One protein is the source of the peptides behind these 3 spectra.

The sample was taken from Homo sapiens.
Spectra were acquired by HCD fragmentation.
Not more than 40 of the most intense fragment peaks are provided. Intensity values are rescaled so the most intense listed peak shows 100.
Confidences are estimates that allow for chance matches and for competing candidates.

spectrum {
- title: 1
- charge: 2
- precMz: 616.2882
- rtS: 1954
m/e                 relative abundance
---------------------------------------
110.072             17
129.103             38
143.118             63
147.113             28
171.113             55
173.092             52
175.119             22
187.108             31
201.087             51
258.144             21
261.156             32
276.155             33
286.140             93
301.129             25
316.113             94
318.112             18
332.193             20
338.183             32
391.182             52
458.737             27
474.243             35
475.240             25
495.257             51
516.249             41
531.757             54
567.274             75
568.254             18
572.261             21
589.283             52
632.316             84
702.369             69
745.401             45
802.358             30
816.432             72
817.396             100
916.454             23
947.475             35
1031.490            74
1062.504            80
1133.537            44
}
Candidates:
#1 AEDVDLNHYR (very high, 99%)
Peak identities:
* 110.072 = immonium H
* 173.092 = a(2)
* 175.119 = y(1)
* 201.087 = b(2)
* 316.113 = b(3)
* 338.183 = y(2)
* 458.737 = y(7)(2+)
* 475.240 = y(3)
* 516.249 = y(8)(2+)
* 572.261 = y(4)-NH3
* 589.283 = y(4)
* 702.369 = y(5)
* 817.396 = y(6)
* 1031.490 = y(8)

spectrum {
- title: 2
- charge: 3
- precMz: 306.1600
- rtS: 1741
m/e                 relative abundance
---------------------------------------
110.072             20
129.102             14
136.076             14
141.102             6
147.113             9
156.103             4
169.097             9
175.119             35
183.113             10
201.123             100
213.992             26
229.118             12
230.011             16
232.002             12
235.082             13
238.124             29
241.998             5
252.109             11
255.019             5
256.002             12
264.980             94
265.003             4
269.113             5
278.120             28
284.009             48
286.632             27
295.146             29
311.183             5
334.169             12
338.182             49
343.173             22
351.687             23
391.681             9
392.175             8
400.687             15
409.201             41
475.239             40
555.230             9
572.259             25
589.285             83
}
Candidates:
#1 VDLNHYR (very high, 99%)
Peak identities:
* 110.072 = immonium H
* 136.076 = immonium Y
* 175.119 = y(1)
* 201.123 = internal DL-CO
* 229.118 = internal DL
* 238.124 = y(3)(2+)
* 252.109 = internal NH
* 286.632 = y(4)-NH3(2+)
* 295.146 = y(4)(2+)
* 338.182 = y(2)
* 343.173 = y(5)-NH3(2+)
* 351.687 = y(5)(2+)
* 400.687 = y(6)-NH3(2+)
* 409.201 = y(6)(2+)
* 475.239 = y(3)
* 572.259 = y(4)-NH3
* 589.285 = y(4)

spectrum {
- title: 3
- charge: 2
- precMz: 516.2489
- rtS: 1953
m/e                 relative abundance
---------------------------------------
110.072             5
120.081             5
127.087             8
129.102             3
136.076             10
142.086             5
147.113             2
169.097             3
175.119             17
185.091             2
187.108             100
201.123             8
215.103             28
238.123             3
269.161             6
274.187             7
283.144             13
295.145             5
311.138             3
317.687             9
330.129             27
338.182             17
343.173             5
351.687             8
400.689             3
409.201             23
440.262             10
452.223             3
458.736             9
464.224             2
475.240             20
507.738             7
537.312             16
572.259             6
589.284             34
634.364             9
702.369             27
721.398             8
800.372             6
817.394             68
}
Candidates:
#1 DVDLNHYR (very high, 99%)
Peak identities:
* 110.072 = immonium H
* 136.076 = immonium Y
* 175.119 = y(1)
* 187.108 = a(2)
* 215.103 = b(2)
* 295.145 = y(4)(2+)
* 330.129 = b(3)
* 338.182 = y(2)
* 343.173 = y(5)-NH3(2+)
* 351.687 = y(5)(2+)
* 400.689 = y(6)-NH3(2+)
* 409.201 = y(6)(2+)
* 458.736 = y(7)(2+)
* 475.240 = y(3)
* 507.738 = prec-NH3(2+)
* 572.259 = y(4)-NH3
* 589.284 = y(4)
* 702.369 = y(5)
* 800.372 = y(6)-NH3
* 817.394 = y(6)

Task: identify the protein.
Protein phosphatase 1 regulatory subunit 7 (PPP1R7, Q15435).

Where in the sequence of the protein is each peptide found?
AEDVDLNHYR (78-87), DVDLNHYR (80-87), VDLNHYR (81-87).

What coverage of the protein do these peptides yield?
10 of 360 residues covered (3%).